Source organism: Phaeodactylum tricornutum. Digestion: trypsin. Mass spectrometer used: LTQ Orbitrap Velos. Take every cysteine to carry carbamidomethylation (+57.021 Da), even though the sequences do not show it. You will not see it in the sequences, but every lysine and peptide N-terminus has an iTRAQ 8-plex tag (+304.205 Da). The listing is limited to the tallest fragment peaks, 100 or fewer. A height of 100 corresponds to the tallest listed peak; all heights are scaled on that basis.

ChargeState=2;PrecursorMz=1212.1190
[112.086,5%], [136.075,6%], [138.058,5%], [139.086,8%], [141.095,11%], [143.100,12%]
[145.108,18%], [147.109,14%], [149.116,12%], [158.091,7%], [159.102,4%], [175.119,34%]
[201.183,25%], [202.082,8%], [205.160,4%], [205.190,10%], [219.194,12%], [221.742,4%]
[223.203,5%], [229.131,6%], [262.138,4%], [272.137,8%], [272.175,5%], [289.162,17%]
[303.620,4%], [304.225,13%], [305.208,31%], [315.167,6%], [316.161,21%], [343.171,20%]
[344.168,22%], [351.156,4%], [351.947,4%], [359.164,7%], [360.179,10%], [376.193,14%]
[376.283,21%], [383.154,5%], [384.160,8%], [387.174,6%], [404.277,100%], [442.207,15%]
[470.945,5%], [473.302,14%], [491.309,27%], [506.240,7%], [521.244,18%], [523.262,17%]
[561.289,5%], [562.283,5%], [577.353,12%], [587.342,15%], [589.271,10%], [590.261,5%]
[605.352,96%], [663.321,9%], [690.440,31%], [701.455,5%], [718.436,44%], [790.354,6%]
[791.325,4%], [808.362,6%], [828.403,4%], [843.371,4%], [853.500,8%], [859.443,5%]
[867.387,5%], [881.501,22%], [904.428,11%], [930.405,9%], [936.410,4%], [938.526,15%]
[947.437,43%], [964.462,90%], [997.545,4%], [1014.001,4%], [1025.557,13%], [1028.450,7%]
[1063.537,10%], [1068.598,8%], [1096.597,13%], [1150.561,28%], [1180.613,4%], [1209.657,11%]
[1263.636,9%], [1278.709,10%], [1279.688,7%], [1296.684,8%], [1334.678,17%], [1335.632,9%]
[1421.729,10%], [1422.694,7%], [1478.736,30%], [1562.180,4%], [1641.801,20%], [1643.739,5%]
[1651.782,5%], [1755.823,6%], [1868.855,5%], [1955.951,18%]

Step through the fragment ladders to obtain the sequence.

The uncharged mass of the precursor at m/z 1212.1190 (2+) is 2422.223 Da.

The y series is read from the C-terminus and starts from water plus a proton (19.018):
y1 175.119: +156.101 = R
y2 289.162: +114.043 = N
y3 376.193: +87.031 = S
y4 523.262: +147.069 = F
y? 1028.450: +505.188 = an unread stretch
Delta (MH+ - last y): 1394.78 = an unread stretch

In the b series, reading runs from the N-terminus and begins at a proton (1.007):
b1 404.277: +403.270 = V with the terminal +304.21
b2 491.309: +87.032 = S
b3 605.352: +114.043 = N
b4 718.436: +113.084 = L/I
b5 881.501: +163.065 = Y
b6 938.526: +57.025 = G
b7 1025.557: +87.031 = S
b8 1096.597: +71.040 = A

Between the cleavages of b 1096.597 and y 1028.450, by the precursor mass: 299.19 = an unread stretch

The steps fix VSNLYGSA(299.19 Da)(505.188 Da)FSNR, where a mass stands for residues that they leave open. Mass does not tell L from I, so L stands for either.

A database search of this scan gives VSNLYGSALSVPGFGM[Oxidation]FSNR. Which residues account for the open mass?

299.19 Da is LSV, whose residues add up to 299.185.
505.188 Da is PGFGM[Oxidation], whose residues add up to 505.200.
Total: 2422.226 Da calculated, 2422.223 Da from the precursor.

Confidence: 98%
Fragment ions:
404.277	b1
605.352	b3
964.462	y9-64
718.436	b4
175.119	y1
690.440	a4
1478.736	y15-64
1150.561	y11-64
491.309	b2
881.501	b5
376.283	a1
1641.801	y16-64
1955.951	y19-64
523.262	y4
1334.678	y13-64
289.162	y2
587.342	b3-18
938.526	b6
473.302	b2-18
376.193	y3
1025.557	b7
1096.597	b8
577.353	a3
1209.657	b9
1278.709	b10-18
663.321	y6-64
1068.598	a8
272.137	y2-17
359.164	y3-17
506.240	y4-17
1279.688	b10-17
158.091	y1-17
1028.450	y9
315.167	internal SNL
136.075	Imm-Y
112.086	Imm-R-17